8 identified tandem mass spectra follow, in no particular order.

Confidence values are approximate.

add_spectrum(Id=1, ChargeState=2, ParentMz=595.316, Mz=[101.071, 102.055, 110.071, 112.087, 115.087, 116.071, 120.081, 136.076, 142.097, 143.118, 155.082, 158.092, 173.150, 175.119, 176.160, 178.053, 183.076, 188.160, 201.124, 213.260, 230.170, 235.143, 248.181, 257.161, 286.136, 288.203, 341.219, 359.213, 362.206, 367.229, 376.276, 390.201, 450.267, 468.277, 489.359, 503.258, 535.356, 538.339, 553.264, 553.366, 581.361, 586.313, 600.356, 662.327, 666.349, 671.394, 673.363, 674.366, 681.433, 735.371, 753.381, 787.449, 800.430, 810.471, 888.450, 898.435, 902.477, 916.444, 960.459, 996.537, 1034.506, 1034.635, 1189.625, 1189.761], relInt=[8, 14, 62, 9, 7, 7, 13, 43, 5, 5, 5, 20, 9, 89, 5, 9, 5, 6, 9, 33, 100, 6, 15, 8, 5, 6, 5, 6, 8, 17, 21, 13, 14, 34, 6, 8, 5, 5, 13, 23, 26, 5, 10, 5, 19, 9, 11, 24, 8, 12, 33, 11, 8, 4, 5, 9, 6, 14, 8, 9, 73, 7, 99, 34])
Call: [+229.1629]-C[+57.0215]YLSYVR
Est. probability: 0.98
Not ruled out: none close
Chemical formula: C51[13C]4H85N12[15N]O14S
Calculated mass: 1188.6164 Da
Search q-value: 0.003
Protein: Cleavage stimulation factor subunit 3 (CSTF3, Q12996)
Residues the ladder does not order: none
Explained peaks: 175.119 [y1] | 800.430 [y6] | 390.201 [b1] | 553.264 [b2] | 666.349 [b3] | 753.381 [b4] | 916.444 [b5] | 158.092 [y1-17] | 257.161 [y2-17] | 735.371 [b4-18] | 898.435 [b5-18] | 362.206 [a1] | 888.450 [a5] | 586.313 [precursor-18(2+)] | 1189.625 [precursor] | 112.087 [immonium R-17] | 136.076 [immonium Y] | 230.170 [intact tag]

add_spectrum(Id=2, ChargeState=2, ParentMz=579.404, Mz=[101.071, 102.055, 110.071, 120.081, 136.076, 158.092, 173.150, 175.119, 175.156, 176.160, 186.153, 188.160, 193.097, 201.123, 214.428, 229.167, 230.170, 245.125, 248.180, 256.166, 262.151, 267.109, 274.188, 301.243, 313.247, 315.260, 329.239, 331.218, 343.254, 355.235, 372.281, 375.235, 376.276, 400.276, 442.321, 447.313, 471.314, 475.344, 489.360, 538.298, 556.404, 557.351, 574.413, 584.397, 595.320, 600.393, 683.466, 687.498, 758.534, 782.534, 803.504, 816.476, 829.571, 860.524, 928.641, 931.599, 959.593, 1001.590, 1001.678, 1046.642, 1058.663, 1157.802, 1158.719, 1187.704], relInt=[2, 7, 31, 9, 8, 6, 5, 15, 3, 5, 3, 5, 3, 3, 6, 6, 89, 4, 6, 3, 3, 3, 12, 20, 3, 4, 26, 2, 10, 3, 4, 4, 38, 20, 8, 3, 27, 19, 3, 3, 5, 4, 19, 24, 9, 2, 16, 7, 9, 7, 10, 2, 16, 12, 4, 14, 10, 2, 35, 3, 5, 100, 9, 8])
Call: [+229.1629]-VAAIVVK[+229.1629]
Est. probability: 0.99
Not ruled out: none close
Chemical formula: C49[13C]8H102N10[15N]2O12
Calculated mass: 1156.7949 Da
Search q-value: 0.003
Protein: Tight junction protein 2 (TJP2, Q9UDY2)
Residues the ladder does not order: none
Explained peaks: 376.276 [y1] | 475.344 [y2] | 574.413 [y3] | 687.498 [y4] | 758.534 [y5] | 829.571 [y6] | 329.239 [b1] | 400.276 [b2] | 471.314 [b3] | 584.397 [b4] | 683.466 [b5] | 782.534 [b6] | 556.404 [y3-18] | 301.243 [a1] | 372.281 [a2] | 1157.802 [precursor] | 256.166 [int AAI] | 355.235 [int AAIV] | 230.170 [intact tag]

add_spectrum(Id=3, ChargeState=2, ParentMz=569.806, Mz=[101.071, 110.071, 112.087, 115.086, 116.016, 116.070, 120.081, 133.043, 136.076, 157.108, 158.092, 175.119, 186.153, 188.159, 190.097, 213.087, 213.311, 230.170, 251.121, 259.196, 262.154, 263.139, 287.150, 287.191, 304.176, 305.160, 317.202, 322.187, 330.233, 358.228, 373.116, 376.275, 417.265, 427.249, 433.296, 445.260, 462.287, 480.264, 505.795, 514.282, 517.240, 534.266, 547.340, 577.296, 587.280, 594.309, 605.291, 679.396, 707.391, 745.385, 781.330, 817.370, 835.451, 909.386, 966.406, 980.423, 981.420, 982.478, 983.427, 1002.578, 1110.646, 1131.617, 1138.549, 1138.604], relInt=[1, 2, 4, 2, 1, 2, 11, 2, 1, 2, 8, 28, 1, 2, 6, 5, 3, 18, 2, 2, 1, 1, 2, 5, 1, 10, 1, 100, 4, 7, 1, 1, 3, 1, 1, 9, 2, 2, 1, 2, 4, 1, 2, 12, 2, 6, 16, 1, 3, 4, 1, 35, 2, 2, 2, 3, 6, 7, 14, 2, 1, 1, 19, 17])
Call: [+229.1629]-SYNLQER
Est. probability: 0.90
Not ruled out: none close
Chemical formula: C46[13C]4H80N13[15N]O16
Calculated mass: 1137.5981 Da
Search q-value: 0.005
Protein: Anion exchange protein 2 (SLC4A2, P04920)
Residues the ladder does not order: none
Explained peaks: 175.119 [y1] | 317.202 [b1] | 480.264 [b2] | 594.309 [b3] | 707.391 [b4] | 835.451 [b5] | 157.108 [y1-18] | 158.092 [y1-17] | 679.396 [a4] | 1138.604 [precursor] | 101.071 [immonium Q] | 112.087 [immonium R-17] | 136.076 [immonium Y] | 230.170 [intact tag]

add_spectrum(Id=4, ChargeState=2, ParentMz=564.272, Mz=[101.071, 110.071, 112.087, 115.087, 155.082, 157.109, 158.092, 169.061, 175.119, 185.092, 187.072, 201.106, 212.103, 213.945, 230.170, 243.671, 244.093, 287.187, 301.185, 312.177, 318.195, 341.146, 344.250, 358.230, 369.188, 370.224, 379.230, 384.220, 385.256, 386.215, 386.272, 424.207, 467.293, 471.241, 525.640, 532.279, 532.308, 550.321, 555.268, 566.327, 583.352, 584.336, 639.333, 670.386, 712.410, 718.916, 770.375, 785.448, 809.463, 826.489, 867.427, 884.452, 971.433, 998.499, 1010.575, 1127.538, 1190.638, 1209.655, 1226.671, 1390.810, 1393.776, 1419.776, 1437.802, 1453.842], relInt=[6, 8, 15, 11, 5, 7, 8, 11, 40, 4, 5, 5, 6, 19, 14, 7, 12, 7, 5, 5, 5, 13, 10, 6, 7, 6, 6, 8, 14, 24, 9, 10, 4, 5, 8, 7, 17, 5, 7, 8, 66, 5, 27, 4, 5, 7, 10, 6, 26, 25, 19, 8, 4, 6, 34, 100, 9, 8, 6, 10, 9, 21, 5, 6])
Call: [+42.0106]-SGGPMGGRPGGR
Est. probability: 0.99
Not ruled out: none close
Chemical formula: C44H74N18O15S
Calculated mass: 1126.5302 Da
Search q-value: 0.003
Protein: Actin nucleation-promoting factor WAS (WAS, P42768)
Residues the ladder does not order: M5-R8, P9-G11
Explained peaks: 175.119 [y1] | 386.215 [y4] | 884.452 [y9] | 471.241 [y10(2+)] | 998.499 [y11] | 187.072 [b2] | 244.093 [b3] | 341.146 [b4] | 157.109 [y1-18] | 158.092 [y1-17] | 369.188 [y4-17] | 639.333 [y7-17] | 770.375 [y8-17] | 867.427 [y9-17] | 169.061 [b2-18] | 555.268 [precursor-18(2+)] | 1127.538 [precursor] | 212.103 [int GGP] | 112.087 [immonium R-17]

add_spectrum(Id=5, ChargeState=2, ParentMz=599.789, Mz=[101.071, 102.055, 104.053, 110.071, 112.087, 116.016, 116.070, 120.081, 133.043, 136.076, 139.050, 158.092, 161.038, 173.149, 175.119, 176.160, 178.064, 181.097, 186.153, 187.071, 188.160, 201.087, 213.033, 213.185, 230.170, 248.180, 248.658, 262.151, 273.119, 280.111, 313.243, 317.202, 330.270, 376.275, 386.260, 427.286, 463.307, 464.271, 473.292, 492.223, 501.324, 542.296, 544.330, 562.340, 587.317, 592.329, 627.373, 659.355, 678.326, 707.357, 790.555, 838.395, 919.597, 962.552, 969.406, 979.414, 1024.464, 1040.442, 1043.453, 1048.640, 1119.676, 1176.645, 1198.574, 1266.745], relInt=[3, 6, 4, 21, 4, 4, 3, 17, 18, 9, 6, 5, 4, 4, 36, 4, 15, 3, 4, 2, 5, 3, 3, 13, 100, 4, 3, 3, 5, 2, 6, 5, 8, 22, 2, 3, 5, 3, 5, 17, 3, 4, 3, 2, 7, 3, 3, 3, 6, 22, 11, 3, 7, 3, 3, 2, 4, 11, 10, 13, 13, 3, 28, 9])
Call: [+229.1629]-SFQDMADR
Est. probability: 0.98
Not ruled out: none close
Chemical formula: C47[13C]4H80N13[15N]O17S
Calculated mass: 1197.5651 Da
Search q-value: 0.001
Protein: Exocyst complex component 4 (EXOC4, Q96A65)
Residues the ladder does not order: A6-D7
Explained peaks: 175.119 [y1] | 492.223 [y4] | 317.202 [b1] | 464.271 [b2] | 592.329 [b3] | 707.357 [b4] | 838.395 [b5] | 1024.464 [b7] | 158.092 [y1-17] | 273.119 [y2-17] | 1198.574 [precursor] | 101.071 [immonium Q] | 104.053 [immonium M] | 112.087 [immonium R-17] | 120.081 [immonium F] | 230.170 [intact tag]

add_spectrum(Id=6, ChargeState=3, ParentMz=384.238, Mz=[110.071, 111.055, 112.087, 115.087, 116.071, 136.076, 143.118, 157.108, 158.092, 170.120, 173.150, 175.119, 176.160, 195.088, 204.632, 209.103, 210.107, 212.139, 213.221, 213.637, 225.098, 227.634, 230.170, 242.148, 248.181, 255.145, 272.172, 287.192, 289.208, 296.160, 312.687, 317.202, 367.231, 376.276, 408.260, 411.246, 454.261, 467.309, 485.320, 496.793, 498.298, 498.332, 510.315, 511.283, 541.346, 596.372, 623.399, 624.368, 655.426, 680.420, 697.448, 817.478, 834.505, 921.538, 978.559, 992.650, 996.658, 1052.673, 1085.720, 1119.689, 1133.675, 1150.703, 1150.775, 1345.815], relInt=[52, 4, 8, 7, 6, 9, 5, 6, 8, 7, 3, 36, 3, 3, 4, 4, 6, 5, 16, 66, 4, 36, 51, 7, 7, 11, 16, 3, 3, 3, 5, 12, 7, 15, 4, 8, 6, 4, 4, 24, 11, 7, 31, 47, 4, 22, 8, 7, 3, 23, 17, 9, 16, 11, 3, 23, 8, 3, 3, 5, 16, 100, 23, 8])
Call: [+229.1629]-SHGLVRPR
Est. probability: 0.98
Not ruled out: none close
Chemical formula: C47[13C]4H88N17[15N]O12
Calculated mass: 1149.6934 Da
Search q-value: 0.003
Protein: Protein polybromo-1 (PBRM1, Q86U86)
Residues the ladder does not order: V5-R6
Explained peaks: 175.119 [y1] | 272.172 [y2] | 697.448 [y6] | 834.505 [y7] | 317.202 [b1] | 454.261 [b2] | 227.634 [b2(2+)] | 511.283 [b3] | 624.368 [b4] | 312.687 [b4(2+)] | 157.108 [y1-18] | 158.092 [y1-17] | 255.145 [y2-17] | 411.246 [y3-17] | 510.315 [y4-17] | 623.399 [y5-17] | 680.420 [y6-17] | 817.478 [y7-17] | 289.208 [a1] | 596.372 [a4] | 1150.703 [precursor] | 110.071 [immonium H] | 112.087 [immonium R-17] | 230.170 [intact tag]

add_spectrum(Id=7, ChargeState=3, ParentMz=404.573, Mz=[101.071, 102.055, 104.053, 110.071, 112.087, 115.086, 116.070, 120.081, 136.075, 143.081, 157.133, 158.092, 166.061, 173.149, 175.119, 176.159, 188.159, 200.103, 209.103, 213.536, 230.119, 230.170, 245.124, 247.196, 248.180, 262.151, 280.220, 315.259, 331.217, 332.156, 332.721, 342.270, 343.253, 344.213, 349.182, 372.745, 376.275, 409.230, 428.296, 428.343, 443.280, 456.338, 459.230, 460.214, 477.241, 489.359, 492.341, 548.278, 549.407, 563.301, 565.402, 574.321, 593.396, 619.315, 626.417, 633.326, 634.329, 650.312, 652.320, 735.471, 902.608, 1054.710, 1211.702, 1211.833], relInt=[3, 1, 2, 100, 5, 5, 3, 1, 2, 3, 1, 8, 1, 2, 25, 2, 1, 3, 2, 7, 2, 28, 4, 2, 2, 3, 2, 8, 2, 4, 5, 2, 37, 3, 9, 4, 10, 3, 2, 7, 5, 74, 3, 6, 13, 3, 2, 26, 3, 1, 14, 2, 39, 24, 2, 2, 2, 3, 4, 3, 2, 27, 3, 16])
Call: [+229.1629]-LLHAAQSSR
Est. probability: 0.99
Not ruled out: none close
Chemical formula: C49[13C]4H91N16[15N]O15
Calculated mass: 1210.6985 Da
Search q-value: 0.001
Protein: tRNA-dihydrouridine(20) synthase [NAD(P)+]-like (DUS2, Q9NX74)
Residues the ladder does not order: none
Explained peaks: 175.119 [y1] | 262.151 [y2] | 349.182 [y3] | 477.241 [y4] | 548.278 [y5] | 619.315 [y6] | 343.253 [b1] | 456.338 [b2] | 593.396 [b3] | 332.721 [b4(2+)] | 735.471 [b5] | 158.092 [y1-17] | 245.124 [y2-17] | 332.156 [y3-17] | 459.230 [y4-18] | 460.214 [y4-17] | 230.119 [y4-18(2+)] | 315.259 [a1] | 428.343 [a2] | 565.402 [a3] | 1211.702 [precursor] | 115.086 [int AA-28] | 143.081 [int AA] | 200.103 [int AQ] | 209.103 [int HA] | 101.071 [immonium Q] | 110.071 [immonium H] | 112.087 [immonium R-17] | 230.170 [intact tag]

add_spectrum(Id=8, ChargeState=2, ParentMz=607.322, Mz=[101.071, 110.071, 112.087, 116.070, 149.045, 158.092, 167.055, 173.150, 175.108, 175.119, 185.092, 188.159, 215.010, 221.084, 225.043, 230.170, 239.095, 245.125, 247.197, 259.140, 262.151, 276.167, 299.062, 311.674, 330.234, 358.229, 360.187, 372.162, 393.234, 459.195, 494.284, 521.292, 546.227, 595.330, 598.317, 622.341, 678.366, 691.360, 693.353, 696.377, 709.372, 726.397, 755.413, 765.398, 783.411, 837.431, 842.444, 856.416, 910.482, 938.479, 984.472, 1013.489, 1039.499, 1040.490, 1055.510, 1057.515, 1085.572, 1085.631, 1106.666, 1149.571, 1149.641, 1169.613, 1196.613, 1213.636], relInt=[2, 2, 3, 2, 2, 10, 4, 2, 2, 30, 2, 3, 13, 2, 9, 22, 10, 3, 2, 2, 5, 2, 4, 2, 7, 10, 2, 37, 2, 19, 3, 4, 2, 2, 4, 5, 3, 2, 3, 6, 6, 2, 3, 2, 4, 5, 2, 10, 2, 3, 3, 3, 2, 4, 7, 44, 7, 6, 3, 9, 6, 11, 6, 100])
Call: [+229.1629]-QYTSQTTR
Est. probability: 0.99
Not ruled out: none close
Chemical formula: C48[13C]4H85N14[15N]O18
Calculated mass: 1212.6302 Da
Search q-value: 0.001
Protein: Protein virilizer homolog (VIRMA, Q69YN4)
Residues the ladder does not order: none
Explained peaks: 175.119 [y1] | 276.167 [y2] | 693.353 [y6] | 856.416 [y7] | 358.229 [b1] | 521.292 [b2] | 622.341 [b3] | 709.372 [b4] | 837.431 [b5] | 938.479 [b6] | 158.092 [y1-17] | 259.140 [y2-17] | 360.187 [y3-17] | 691.360 [b4-18] | 330.234 [a1] | 910.482 [a6] | 598.317 [precursor-18(2+)] | 1213.636 [precursor] | 101.071 [immonium Q] | 112.087 [immonium R-17] | 230.170 [intact tag]

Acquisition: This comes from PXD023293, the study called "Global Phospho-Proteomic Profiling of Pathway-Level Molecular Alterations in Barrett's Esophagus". Sample from Homo sapiens. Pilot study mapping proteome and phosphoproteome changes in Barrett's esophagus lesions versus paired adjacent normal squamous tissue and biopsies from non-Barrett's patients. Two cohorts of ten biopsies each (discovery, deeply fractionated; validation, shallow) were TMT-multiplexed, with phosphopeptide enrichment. Digestion of the proteins employed trypsin. Acquisition instrument: Q Exactive HF-X. Where isotope peaks gave a fragment's charge, it was converted to its singly charged m/z.